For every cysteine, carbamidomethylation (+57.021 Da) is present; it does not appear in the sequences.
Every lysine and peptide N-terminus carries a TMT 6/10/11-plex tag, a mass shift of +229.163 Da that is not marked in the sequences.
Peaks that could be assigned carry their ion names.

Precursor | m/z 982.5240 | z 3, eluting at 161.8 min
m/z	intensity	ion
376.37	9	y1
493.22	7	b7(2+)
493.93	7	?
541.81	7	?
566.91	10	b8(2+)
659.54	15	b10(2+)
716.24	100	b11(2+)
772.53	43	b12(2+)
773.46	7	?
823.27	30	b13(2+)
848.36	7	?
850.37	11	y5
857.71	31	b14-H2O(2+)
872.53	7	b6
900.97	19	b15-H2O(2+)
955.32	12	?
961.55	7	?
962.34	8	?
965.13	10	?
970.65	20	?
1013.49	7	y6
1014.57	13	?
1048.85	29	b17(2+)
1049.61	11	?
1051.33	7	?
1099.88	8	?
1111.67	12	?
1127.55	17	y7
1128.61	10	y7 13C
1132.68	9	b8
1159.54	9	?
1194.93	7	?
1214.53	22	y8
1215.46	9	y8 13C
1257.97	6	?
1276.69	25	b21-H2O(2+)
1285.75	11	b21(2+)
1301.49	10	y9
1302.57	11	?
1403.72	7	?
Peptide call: VYVPALIFGQLLTSSNYDDDEK
Est. probability: 0.90
Other contenders: none close
Modifications: only the fixed ones
Monoisotopic mass: 2944.5476 Da
Cleavages seen: 12 of 21
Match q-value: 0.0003
Protein match: DNA topoisomerase 2-beta (TOP2B, Q02880)
Residues: 156-177
Species: Homo sapiens
Observed mass: 2944.550 Da
Order taken from the database: V1-L6, G9-Q10, D18-E21

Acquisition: Sample source (organism): Homo sapiens. Experimental condition: fraction: 17. Digested with trypsin. Data were collected with CID fragmentation on Orbitrap Fusion Lumos. Fragment masses are of low resolution, good to about 0.5 m/z.